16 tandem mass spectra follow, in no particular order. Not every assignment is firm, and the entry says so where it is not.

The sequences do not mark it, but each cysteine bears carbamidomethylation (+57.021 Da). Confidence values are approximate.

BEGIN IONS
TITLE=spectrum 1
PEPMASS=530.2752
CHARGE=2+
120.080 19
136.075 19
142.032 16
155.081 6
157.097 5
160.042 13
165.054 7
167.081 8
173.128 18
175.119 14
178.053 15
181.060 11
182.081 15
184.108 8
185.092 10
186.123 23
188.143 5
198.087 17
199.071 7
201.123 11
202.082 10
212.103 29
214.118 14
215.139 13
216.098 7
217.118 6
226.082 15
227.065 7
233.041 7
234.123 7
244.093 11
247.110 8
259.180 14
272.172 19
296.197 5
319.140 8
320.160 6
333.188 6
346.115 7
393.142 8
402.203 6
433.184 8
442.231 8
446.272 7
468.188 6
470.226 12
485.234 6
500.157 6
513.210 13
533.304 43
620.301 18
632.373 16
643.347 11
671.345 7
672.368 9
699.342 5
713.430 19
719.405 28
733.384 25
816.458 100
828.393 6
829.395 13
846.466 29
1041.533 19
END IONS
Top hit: QDPSVSLTGR (firm, 99%)
Monoisotopic mass: 1058.5356 Da
Interpreted peaks: y8+ = 816.458 | y5+ = 533.304 | y7+ = 719.405 | y6+ = 632.373 | b2-H2O+ = 226.082 | y1+ = 175.119 | b2+ = 244.093 | y4+ = 446.272 | b2-NH3+ = 227.065 | a2+ = 216.098 | y3+ = 333.188

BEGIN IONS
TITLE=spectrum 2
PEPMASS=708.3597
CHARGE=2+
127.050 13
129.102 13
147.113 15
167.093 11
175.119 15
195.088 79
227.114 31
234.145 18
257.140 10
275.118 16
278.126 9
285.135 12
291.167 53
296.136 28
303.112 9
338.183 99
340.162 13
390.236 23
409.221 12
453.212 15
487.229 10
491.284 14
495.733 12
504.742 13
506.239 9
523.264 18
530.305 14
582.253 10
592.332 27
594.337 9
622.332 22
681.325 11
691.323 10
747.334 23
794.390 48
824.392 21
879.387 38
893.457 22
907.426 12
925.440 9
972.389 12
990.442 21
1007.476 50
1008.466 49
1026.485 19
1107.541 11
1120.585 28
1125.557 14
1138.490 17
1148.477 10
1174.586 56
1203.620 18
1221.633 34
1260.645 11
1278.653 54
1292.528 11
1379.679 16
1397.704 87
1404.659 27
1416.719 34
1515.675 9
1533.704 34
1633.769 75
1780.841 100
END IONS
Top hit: HGTLNVSDTTVGSK (firm, 99%)
Monoisotopic mass: 1414.7052 Da
Interpreted peaks: b2+ = 195.088 | y13+ = 1278.653 | y3+ = 291.167 | y8+ = 794.390 | y12+ = 1221.633 | b3+ = 296.136 | y11+ = 1120.585 | y6+ = 592.332 | y4+ = 390.236 | b6+ = 622.332 | y9+ = 893.457 | b8+ = 824.392 | b10+ = 1026.485 | y2+ = 234.145 | b5+ = 523.264 | y12-H2O+ = 1203.620 | y1+ = 147.113 | b11+ = 1125.557 | y5+ = 491.284 | b10-H2O++ = 504.742 | y1-H2O+ = 129.102 | b4+ = 409.221 | b9-H2O+ = 907.426 | y13-H2O+ = 1260.645 | a2+ = 167.093 | b11-H2O+ = 1107.541 | b3-H2O+ = 278.126 | b9+ = 925.440 | b5-NH3+ = 506.239 | a6+ = 594.337

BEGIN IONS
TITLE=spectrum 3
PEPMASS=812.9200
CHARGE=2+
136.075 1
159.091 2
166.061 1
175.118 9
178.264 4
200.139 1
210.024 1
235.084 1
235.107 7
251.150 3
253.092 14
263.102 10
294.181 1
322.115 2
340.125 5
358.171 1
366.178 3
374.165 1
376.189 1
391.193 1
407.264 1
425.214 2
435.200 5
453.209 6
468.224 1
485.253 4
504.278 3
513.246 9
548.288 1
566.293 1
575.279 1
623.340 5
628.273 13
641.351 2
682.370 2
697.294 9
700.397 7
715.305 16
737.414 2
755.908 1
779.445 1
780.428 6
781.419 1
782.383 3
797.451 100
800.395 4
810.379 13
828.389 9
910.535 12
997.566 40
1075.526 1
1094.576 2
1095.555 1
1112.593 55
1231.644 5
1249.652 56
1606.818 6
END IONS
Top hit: DFIHDSLPPVLTDR (firm, 99%)
Monoisotopic mass: 1623.8257 Da
Interpreted peaks: y7+ = 797.451 | y11+ = 1249.652 | y10+ = 1112.593 | y9+ = 997.566 | b6+ = 715.305 | int HD = 253.092 | b7-H2O+ = 810.379 | b5+ = 628.273 | y8+ = 910.535 | b2+ = 263.102 | b6-H2O+ = 697.294 | y1+ = 175.118 | b4+ = 513.246 | b7+ = 828.389 | a2+ = 235.107 | y6+ = 700.397 | y7-NH3+ = 780.428 | int IHDS = 453.209 | int HDS = 340.125 | int PPVLTD = 623.340 | y11-H2O+ = 1231.644 | a4+ = 485.253 | a7+ = 800.395 | int IH = 251.150 | int IHD = 366.178 | y4+ = 504.278 | int HDS-H2O = 322.115 | y10-H2O+ = 1094.576 | y3+ = 391.193 | y10-NH3++ = 548.288 | y7-H2O+ = 779.445 | int LPPV = 407.264 | int PPV = 294.181 | b3+ = 376.189 | y3-NH3+ = 374.165

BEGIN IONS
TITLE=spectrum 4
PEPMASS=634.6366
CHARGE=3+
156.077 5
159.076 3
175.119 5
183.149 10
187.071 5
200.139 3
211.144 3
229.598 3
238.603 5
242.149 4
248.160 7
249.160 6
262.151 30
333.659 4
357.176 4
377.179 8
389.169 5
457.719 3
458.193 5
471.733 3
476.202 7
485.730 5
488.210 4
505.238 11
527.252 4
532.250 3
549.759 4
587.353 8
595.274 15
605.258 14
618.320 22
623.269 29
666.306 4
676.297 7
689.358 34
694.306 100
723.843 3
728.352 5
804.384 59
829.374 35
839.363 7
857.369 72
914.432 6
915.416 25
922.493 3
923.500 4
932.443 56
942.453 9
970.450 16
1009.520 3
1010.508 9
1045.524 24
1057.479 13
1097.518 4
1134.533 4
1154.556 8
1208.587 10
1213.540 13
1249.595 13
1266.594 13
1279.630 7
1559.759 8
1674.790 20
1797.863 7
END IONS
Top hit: HGGHSFAYLQDALQDSR (firm, 99%)
Monoisotopic mass: 1900.8816 Da
Interpreted peaks: b7+ = 694.306 | b8+ = 857.369 | y7+ = 804.384 | y8+ = 932.443 | a8+ = 829.374 | y6+ = 689.358 | y2+ = 262.151 | b6+ = 623.269 | y8-NH3+ = 915.416 | y9+ = 1045.524 | y5+ = 618.320 | b9+ = 970.450 | a6+ = 595.274 | b6-H2O+ = 605.258 | b11+ = 1213.540 | y4+ = 505.238 | y10+ = 1208.587 | a9+ = 942.453 | y3+ = 377.179 | b5+ = 476.202 | b7-H2O+ = 676.297 | y11+ = 1279.630 | b8-H2O+ = 839.363 | y8-H2O+ = 914.432 | b9++ = 485.730 | int DA = 187.071 | b5++ = 238.603 | b4+ = 389.169 | b5-H2O+ = 458.193 | y1+ = 175.119 | a7+ = 666.306 | int LQ = 242.149 | int LQD = 357.176 | y4-NH3+ = 488.210 | b10++ = 549.759 | b5-H2O++ = 229.598 | y8-H2O++ = 457.719 | int DA-CO = 159.076

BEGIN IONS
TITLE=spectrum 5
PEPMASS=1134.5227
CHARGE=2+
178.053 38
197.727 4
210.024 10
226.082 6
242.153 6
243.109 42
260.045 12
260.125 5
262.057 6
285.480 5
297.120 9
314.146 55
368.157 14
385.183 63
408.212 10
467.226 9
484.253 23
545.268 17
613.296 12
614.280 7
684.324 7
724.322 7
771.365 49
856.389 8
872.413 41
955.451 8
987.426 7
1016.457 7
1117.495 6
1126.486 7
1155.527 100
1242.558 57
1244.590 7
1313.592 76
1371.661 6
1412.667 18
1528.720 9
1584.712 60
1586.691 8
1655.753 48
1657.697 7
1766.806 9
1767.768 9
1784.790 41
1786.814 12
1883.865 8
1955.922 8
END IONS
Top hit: NQAAVEAGDVASPADTPEHSSSK (firm, 99%)
Monoisotopic mass: 2267.0302 Da
Interpreted peaks: y11+ = 1155.527 | y13+ = 1313.592 | b4+ = 385.183 | y16+ = 1584.712 | y12+ = 1242.558 | b3+ = 314.146 | y7+ = 771.365 | y17+ = 1655.753 | b2+ = 243.109 | y8+ = 872.413 | y18+ = 1784.790 | b5+ = 484.253 | y14+ = 1412.667 | y5+ = 545.268 | b4-NH3+ = 368.157 | b6+ = 613.296 | y4+ = 408.212 | y18-NH3+ = 1767.768 | b5-NH3+ = 467.226 | y18-H2O+ = 1766.806 | b3-NH3+ = 297.120 | y19+ = 1883.865 | b10+ = 955.451 | b9+ = 856.389 | b7+ = 684.324 | y9+ = 987.426 | b8-NH3+ = 724.322 | b2-NH3+ = 226.082

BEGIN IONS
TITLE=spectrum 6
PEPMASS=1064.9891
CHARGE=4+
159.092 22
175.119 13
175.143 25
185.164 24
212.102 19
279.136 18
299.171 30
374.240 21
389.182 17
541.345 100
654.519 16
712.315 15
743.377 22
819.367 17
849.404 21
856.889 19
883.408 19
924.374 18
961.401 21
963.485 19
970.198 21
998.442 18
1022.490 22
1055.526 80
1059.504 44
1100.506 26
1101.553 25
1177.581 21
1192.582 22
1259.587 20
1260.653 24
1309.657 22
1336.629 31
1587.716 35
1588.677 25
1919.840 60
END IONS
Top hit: none found

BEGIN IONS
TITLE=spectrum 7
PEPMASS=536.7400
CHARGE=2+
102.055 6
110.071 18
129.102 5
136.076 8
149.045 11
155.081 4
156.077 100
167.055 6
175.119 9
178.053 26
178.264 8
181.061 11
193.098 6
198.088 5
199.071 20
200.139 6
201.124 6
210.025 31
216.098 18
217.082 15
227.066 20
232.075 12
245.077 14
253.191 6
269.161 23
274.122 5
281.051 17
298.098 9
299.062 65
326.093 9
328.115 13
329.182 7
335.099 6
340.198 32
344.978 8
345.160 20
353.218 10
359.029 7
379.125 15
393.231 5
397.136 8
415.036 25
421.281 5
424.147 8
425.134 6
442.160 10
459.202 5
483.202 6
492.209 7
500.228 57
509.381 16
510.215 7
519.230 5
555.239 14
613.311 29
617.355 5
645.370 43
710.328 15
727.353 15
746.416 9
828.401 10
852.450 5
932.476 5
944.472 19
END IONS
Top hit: unknown

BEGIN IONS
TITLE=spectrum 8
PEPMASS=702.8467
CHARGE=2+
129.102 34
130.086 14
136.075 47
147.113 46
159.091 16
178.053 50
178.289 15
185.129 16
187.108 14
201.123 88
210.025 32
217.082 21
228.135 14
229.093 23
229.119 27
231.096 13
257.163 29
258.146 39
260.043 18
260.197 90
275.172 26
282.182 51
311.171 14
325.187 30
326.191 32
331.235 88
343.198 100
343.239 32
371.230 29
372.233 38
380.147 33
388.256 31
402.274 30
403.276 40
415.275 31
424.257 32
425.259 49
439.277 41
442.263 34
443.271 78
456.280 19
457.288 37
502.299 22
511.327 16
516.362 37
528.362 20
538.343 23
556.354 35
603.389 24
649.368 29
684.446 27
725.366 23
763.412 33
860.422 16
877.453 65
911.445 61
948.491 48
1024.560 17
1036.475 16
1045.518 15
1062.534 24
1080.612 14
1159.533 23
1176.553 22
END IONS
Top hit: not identified

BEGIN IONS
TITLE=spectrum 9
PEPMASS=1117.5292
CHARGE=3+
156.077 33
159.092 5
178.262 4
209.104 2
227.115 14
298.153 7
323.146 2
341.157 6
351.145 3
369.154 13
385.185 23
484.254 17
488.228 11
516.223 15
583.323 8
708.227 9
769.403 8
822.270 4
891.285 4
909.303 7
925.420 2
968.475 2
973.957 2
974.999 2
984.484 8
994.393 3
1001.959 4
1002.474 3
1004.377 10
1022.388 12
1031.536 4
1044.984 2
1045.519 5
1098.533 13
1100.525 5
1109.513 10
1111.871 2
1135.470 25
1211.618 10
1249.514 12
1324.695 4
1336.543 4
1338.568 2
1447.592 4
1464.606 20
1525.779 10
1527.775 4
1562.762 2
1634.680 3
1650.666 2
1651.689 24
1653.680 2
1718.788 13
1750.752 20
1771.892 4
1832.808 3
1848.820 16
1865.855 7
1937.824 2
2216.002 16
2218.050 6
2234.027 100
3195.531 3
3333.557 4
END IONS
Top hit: unassigned

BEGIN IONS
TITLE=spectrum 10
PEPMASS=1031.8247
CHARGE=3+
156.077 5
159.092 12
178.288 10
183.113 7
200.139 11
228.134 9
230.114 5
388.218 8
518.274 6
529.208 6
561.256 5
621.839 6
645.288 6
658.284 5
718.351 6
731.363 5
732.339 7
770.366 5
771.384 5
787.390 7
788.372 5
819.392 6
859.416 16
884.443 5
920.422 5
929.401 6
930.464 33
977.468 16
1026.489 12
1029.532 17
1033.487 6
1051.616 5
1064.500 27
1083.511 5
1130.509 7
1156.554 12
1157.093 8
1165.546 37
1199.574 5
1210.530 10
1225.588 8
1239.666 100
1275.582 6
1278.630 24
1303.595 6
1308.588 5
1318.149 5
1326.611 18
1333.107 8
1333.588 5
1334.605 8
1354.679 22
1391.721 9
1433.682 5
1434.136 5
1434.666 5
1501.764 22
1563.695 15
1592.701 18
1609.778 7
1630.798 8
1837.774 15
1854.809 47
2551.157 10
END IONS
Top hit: no confident match

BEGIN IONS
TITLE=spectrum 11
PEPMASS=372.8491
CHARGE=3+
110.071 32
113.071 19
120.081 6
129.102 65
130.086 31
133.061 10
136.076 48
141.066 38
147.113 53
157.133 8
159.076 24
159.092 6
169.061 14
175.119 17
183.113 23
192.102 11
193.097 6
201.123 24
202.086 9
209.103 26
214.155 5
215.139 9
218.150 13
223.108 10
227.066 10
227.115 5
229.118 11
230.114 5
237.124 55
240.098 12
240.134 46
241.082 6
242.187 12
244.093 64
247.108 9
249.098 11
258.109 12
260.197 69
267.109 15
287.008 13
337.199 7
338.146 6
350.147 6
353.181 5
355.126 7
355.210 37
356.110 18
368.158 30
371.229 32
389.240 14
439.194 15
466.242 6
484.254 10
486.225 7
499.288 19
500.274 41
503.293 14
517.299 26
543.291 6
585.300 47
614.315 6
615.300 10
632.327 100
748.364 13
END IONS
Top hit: unknown

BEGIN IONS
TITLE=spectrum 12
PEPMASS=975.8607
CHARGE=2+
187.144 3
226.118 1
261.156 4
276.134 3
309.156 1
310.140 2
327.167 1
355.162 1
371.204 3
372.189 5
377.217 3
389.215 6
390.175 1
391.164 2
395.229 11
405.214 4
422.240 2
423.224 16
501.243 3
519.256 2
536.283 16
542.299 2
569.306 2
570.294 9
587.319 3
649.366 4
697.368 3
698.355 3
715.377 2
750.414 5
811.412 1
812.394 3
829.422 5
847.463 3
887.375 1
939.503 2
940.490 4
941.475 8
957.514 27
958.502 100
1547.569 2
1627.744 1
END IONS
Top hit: unknown

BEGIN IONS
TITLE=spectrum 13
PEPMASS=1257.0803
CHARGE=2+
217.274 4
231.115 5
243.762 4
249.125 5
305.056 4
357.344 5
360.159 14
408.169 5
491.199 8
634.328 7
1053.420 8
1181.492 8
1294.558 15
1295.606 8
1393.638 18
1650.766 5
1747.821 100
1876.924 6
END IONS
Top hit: VMEMFQPSAVVLQCGSDSLSGDR (good, 90%)
Monoisotopic mass: 2512.1396 Da
Interpreted peaks: y17+ = 1747.821 | y13+ = 1393.638 | y12+ = 1294.558 | b3+ = 360.159 | b4+ = 491.199 | y11+ = 1181.492 | y10+ = 1053.420 | y16+ = 1650.766 | b2+ = 231.115

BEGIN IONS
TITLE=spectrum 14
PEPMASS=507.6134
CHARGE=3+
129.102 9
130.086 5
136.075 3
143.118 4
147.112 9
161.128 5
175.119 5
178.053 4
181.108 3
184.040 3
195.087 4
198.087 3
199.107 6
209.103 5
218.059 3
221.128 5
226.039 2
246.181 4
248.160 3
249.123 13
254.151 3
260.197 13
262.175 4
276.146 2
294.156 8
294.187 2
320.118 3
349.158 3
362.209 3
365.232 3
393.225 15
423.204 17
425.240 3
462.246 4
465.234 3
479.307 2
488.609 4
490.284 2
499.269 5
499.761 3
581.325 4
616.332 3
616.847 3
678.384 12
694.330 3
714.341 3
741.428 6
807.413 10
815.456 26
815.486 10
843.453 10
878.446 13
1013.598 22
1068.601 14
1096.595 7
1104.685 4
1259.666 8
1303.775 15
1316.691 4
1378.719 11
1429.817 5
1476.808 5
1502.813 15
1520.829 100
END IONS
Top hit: not identified

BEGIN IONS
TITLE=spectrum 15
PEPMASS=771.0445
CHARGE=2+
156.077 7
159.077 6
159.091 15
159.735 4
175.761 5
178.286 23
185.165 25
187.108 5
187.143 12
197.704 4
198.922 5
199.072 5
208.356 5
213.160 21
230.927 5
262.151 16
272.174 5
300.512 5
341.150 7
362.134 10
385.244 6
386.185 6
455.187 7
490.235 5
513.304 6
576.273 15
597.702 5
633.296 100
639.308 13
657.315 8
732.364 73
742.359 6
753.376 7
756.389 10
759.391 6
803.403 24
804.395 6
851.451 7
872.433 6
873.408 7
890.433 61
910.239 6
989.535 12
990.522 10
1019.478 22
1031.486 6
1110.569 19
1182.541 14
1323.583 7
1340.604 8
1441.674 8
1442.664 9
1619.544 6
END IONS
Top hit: none found

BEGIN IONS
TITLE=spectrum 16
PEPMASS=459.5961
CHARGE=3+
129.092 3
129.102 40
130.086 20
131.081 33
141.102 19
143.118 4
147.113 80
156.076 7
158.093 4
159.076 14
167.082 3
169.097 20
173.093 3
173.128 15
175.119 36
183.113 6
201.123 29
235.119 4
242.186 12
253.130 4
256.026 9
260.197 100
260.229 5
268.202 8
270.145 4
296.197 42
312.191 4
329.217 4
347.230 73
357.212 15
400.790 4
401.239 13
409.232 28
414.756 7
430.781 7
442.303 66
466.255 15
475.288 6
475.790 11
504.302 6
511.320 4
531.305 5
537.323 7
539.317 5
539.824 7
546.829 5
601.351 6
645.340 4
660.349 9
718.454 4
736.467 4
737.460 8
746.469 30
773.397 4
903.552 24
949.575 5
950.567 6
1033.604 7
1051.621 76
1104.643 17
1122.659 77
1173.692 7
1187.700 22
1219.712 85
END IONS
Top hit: unidentified

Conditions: Taxon: Mus musculus. Proteolytic enzyme: trypsin. Mass spectrometer used: Orbitrap Fusion Lumos. Processing: isotope clusters collapsed and converted to charge 1; other peaks left as measured.